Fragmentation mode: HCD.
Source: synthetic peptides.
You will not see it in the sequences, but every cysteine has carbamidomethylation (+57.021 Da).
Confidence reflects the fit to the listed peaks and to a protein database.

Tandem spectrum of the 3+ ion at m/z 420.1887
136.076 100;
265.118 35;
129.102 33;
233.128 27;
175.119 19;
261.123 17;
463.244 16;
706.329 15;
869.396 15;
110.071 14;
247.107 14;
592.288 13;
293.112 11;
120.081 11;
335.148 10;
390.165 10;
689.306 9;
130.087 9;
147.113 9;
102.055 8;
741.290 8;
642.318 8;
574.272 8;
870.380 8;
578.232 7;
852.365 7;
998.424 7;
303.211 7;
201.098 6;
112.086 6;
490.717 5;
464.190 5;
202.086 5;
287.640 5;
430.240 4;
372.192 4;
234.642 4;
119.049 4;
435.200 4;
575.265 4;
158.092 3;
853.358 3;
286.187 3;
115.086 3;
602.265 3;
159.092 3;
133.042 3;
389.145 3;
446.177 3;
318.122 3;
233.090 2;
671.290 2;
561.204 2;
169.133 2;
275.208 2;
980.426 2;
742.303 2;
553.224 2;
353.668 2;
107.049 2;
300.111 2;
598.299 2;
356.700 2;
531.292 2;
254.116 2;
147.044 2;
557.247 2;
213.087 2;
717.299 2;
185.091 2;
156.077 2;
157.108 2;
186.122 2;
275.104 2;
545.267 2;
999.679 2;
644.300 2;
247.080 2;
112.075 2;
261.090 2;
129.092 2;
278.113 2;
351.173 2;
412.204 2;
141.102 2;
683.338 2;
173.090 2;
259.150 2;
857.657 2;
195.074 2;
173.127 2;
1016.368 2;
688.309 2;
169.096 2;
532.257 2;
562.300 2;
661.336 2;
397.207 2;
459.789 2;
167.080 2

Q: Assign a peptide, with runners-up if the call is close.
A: PYEYNECRK 0.99

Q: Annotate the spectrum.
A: {"y1": 147.113, "y2": 303.211, "y3": 463.244, "y4": 592.288, "y5": 706.329, "y5^2": 353.668, "y6": 869.396, "y6^2": 435.200, "b2": 261.123, "b3": 390.165, "b4": 553.224, "y1-H2O": 129.102, "y1-NH3": 130.087, "y2-NH3": 286.187, "y4-H2O": 574.272, "y4-NH3": 575.265, "y4-H2O^2": 287.640, "y5-NH3": 689.306, "y6-NH3": 852.365, "y7-H2O": 980.426, "y7-H2O^2": 490.717, "a2": 233.128, "internal YE-CO": 265.118, "internal YE-H2O": 275.104, "internal YN": 278.113, "internal YE": 293.112, "imm(E)": 102.055, "imm(R-NH3)": 112.086, "imm(C(cam))": 133.042, "imm(Y)": 136.076}

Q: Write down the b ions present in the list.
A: b2, b3 and b4.

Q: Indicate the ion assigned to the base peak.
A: That's imm(Y) at m/z 136.076, in other words the immonium ion of tyrosine.